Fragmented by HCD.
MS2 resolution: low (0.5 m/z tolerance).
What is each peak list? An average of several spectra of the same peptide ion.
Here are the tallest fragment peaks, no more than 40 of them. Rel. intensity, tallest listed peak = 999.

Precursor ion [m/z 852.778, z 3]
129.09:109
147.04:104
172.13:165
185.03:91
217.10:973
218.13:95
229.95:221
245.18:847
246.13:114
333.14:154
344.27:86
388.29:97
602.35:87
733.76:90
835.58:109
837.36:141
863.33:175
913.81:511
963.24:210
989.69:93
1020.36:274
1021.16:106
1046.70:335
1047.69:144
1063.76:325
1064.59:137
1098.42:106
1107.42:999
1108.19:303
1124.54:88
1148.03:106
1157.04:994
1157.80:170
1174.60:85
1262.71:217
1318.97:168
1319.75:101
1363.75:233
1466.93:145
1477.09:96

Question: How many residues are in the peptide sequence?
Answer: It contains 23 residues.

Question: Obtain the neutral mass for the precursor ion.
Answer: Result 2555.312 Da; calc: (m/z − 1.00728) × 3.

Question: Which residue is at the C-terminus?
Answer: Lysine, i.e. K.

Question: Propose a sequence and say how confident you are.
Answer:
1. MLVSSNVTMQFGSKPLFENISVK (prob. 99%)

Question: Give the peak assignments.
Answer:
y20^2+ 1107.42
y21^2+ 1157.04
a2 217.10
b2 245.18
y16^2+ 913.81
y9 1046.70
y19^2+ 1063.76
y18^2+ 1020.36
y17^2+ 963.24
y15^2+ 863.33
y12 1318.97
y3 333.14
y9 M+1 1047.69
y1-H2O 129.09
y1 147.04
y13^2+ 733.76
b3 344.27
y10 1174.60

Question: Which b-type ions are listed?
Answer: b2 and b3.